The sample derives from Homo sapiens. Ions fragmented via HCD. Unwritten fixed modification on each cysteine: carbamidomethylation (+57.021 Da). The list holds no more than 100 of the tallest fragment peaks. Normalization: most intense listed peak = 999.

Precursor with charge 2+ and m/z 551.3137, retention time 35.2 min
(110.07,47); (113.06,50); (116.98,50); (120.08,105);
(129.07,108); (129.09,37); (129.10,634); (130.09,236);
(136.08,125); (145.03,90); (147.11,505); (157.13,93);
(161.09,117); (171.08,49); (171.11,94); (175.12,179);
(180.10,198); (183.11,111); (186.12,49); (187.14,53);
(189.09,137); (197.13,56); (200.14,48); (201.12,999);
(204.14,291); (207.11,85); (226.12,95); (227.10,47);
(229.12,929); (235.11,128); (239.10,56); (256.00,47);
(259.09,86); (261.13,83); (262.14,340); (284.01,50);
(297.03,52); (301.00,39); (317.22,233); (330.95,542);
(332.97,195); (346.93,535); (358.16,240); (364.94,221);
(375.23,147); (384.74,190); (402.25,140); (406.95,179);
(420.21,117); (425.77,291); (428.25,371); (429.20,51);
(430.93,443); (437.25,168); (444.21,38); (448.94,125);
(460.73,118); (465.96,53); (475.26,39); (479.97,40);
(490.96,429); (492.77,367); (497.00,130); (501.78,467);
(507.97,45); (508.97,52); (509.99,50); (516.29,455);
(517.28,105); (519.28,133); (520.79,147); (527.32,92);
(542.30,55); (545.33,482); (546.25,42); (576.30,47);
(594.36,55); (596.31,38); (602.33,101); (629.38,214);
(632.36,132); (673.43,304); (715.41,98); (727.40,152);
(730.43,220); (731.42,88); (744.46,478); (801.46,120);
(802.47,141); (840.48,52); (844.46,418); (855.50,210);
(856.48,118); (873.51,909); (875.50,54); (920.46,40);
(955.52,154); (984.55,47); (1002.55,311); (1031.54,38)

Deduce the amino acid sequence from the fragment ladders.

The precursor's neutral mass is 1100.613 Da, given m/z 551.3137 and charge 2+.

y ions: C-terminus first, starting mass water plus a proton (19.018):
y1 147.11: +128.09 = K
y2 262.14: +115.03 = D
y3 375.23: +113.09 = L/I
y5 545.33: +170.10 = a gap consistent with A + V, or G + L/I
y6 673.43: +128.10 = K
y7 744.46: +71.03 = A
y8 873.51: +129.05 = E
y9 1002.55: +129.04 = E
The last y ion falls 99.07 short of MH+, which corresponds to V

Take a proton (1.007) as the start and read the b series from the N-terminus:
b2 229.12: +228.11 = a gap consistent with D + L/I, or E + V, or M + P
b3 358.16: +129.04 = E
b4 429.20: +71.04 = A
b 727.40: +298.20 = a gap (residues unknown)
b 840.48: +113.08 = L/I
b 955.52: +115.04 = D
From: last b ion; to: whole peptide (MH+ - H2O); difference: 128.09 = K

Sequence with mass gaps: VEEAK<gap 170.10>LDK. Read L as L or I.

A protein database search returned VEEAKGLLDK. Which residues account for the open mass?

170.10 Da is GL, whose residues add up to 170.106.
Total: 1100.608 Da calculated, 1100.613 Da from the precursor.

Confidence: very high, 99%
Fragment annotation:
147.11,y1
262.14,y2
375.23,y3
545.33,y5
673.43,y6
744.46,y7
873.51,y8
437.25,y8^2+
1002.55,y9
501.78,y9^2+
229.12,b2
358.16,b3
429.20,b4
727.40,b7
840.48,b8
955.52,b9
129.10,y1-H2O
130.09,y1-NH3
527.32,y5-H2O
855.50,y8-H2O
856.48,y8-NH3
428.25,y8-H2O^2+
984.55,y9-H2O
492.77,y9-H2O^2+
201.12,a2
542.30,precursor-H2O^2+
171.11,int(GL)
186.12,int(KG)
200.14,int(AK)
259.09,int(EE)